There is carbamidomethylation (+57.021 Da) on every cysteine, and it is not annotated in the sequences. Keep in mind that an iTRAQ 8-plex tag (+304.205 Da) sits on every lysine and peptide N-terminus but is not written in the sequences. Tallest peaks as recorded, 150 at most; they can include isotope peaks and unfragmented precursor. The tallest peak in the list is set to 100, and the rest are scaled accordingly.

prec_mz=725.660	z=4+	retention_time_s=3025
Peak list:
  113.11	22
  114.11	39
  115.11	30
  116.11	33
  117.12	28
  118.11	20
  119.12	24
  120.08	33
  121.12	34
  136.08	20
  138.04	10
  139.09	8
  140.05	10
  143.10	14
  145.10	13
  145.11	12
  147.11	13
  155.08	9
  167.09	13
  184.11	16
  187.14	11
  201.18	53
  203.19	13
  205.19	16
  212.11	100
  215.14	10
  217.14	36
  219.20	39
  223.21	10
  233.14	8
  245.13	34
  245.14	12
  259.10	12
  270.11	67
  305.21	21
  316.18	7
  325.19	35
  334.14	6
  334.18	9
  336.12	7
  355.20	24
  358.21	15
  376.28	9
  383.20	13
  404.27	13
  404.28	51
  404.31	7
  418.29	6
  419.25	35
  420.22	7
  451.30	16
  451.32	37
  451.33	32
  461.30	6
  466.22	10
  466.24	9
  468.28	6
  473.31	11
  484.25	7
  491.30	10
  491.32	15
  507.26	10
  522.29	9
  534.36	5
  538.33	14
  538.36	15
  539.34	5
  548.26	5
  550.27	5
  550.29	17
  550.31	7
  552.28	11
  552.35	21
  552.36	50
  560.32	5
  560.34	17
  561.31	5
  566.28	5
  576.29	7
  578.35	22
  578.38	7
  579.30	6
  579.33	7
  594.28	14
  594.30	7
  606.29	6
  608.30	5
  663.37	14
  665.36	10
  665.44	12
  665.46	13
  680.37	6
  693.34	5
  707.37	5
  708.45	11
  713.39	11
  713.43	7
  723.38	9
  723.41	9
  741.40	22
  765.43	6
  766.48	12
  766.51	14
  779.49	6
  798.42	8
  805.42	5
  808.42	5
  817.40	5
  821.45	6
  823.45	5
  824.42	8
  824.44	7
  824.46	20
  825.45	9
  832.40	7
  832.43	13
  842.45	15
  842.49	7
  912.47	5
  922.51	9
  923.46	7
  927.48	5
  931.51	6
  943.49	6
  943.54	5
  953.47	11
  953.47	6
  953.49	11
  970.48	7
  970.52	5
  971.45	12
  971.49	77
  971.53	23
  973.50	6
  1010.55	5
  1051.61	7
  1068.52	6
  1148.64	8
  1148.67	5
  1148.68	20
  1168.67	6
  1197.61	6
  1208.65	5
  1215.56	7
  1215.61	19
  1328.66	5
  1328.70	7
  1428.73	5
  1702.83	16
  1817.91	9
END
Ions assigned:
- 451.32: y1
- 552.36: y2
- 665.44: y3
- 766.51: y4
- 1148.68: y8
- 404.28: b1
- 491.32: b2
- 578.35: b3
- 741.40: b4
- 842.45: b5
- 971.49: b6
- 1215.61: b8
- 1328.70: b9
- 534.36: y2-H2O
- 473.31: b2-H2O
- 560.34: b3-H2O
- 723.41: b4-H2O
- 824.44: b5-H2O
- 953.49: b6-H2O
- 1197.61: b8-H2O
- 376.28: a1
- 270.11: internal PGD
- 325.19: internal PNL
- 358.21: internal PFL
- 594.28: internal PNLPGD
- 136.08: Y immonium
- 305.21: intact tag
- 113.11: reporter
- 114.11: reporter
- 115.11: reporter
- 116.11: reporter
- 117.12: reporter
- 118.11: reporter
- 119.12: reporter
Candidates, best first:
- VSSYTEPFLVPNLPGDITLTK	0.99
Modifications: only the fixed ones
Elemental formula: C120[13C]14H215N29[15N]2O39
Monoisotopic mass: 2898.6204 Da
Bonds covered: 13 of 20
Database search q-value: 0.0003
Precursor neutral mass: 2898.611 Da
Residues the ladder does not order: P7-F8, V10-L13, P14-I17

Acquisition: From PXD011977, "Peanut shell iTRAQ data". This sample is of Arachis hypogaea origin. The sample: run type: fraction series; material: shell; extract: high-pH reversed-phase peptide fraction; itraq channels: mixed treatment conditions. Proteins were proteolysed with trypsin. Mass spectrometer used: TripleTOF 5600.